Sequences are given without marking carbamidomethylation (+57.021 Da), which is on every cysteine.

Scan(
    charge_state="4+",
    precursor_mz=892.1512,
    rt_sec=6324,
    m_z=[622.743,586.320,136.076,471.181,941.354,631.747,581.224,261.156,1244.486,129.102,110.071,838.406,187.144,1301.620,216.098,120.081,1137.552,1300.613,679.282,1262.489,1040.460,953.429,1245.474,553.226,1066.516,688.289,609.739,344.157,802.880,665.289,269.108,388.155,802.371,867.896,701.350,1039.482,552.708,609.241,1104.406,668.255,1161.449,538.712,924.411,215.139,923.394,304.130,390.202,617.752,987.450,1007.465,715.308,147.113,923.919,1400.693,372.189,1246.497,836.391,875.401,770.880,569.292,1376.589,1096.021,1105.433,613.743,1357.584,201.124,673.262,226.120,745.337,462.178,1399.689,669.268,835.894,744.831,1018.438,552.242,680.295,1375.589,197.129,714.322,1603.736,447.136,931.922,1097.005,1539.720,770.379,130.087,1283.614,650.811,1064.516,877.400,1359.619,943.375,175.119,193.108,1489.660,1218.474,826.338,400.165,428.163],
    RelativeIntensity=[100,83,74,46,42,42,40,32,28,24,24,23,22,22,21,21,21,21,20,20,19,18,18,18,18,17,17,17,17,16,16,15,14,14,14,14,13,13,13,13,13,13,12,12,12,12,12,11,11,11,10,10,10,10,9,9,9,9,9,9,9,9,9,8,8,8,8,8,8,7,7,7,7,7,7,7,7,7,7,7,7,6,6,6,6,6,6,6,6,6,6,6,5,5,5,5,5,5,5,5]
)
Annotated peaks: 147.113 is y1; 261.156 is y2; 390.202 is y3; 586.320 is y5; 701.350 is y6; 838.406 is y7; 953.429 is y8; 1066.516 is y9; 1137.552 is y10; 1300.613 is y11; 650.811 is y11 2+; 1399.689 is y12; 1603.736 is y14; 802.371 is y14 2+; 867.896 is y15 2+; 931.922 is y16 2+; 1039.482 is y18 2+; 1096.021 is y19 2+; 269.108 is b2; 553.226 is b4; 668.255 is b5; 826.338 is b7; 941.354 is b8; 471.181 is b8 2+; 1104.406 is b9; 552.708 is b9 2+; 1161.449 is b10; 581.224 is b10 2+; 1262.489 is b11; 631.747 is b11 2+; 1375.589 is b12; 688.289 is b12 2+; 744.831 is b13 2+; 129.102 is y1-H2O; 130.087 is y1-NH3; 372.189 is y3-H2O; 569.292 is y5-NH3; 770.379 is y14-CH4SO 2+; 835.894 is y15-CH4SO 2+; 923.394 is y16-NH3 2+; 987.450 is y17-NH3 2+; 1007.465 is y18-CH4SO 2+; 388.155 is b3-H2O; 462.178 is b8-H2O 2+; 1244.486 is b11-H2O; 622.743 is b11-H2O 2+; 1357.584 is b12-H2O; 679.282 is b12-H2O 2+; 187.144 is internal TL-CO; 197.129 is internal PV; 201.124 is internal LS; 215.139 is internal TL; 216.098 is internal SQ; 304.130 is internal GM[Oxidation]V; 344.157 is internal SQQ; 400.165 is internal HFD; 110.071 is imm(H); 120.081 is imm(F); 136.076 is imm(Y); 745.337 is b13 2+ isotope; 770.880 is y14-CH4SO 2+ isotope; 802.880 is y14 2+ isotope; 836.391 is y15-CH4SO 2+ isotope; 1301.620 is y11 isotope; 1376.589 is b12 isotope; 1400.693 is y12 isotope
Matches:
  HMHFDGTDYGTLLSQQMGM[Oxidation]VYALDHDPVENK, 0.90
  HMHFDGTDYGTLLSQQM[Oxidation]GMVYALDHDPVENK, 0.10
Modifications: oxidation on M19; Chemical formula: C154H229N41O51S3; Mass error: +0.2 ppm; Explained intensity: 80%; Bonds covered: 24 of 30; Measured neutral mass: 3564.576 Da; Residues whose order the peaks leave open: H1-M2, H3-F4, G6-T7, S14-Q15, G18-M19, P27-V28

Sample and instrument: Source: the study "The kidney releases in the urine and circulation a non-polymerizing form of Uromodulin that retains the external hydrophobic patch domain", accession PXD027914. Sample species: Homo sapiens. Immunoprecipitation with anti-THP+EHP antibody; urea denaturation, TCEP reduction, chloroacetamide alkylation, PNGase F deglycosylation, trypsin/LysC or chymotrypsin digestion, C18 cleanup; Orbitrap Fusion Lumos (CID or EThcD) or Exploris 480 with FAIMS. Sample conditions: material: urine; method: Orbitrap Exploris 480, FAIMS 3 compensation voltages, 180 min gradient. The peptides come from proteins digested with trypsin. Ions fragmented via HCD.